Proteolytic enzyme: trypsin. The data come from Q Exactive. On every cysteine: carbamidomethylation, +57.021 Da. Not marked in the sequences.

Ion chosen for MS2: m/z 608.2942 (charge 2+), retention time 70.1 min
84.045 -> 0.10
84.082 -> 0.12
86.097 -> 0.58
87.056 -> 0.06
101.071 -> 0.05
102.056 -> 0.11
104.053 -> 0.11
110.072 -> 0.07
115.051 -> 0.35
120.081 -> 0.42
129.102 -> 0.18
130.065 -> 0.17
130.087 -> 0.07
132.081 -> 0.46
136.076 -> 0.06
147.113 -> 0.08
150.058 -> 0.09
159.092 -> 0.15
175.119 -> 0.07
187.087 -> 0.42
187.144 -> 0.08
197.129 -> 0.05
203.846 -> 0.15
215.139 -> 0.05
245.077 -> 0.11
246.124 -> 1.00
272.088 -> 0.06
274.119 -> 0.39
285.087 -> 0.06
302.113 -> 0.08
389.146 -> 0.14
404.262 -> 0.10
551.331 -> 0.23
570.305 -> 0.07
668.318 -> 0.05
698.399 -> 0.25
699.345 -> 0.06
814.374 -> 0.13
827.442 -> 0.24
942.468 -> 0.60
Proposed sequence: no peptide assigned
Neutral mass: 1214.574 Da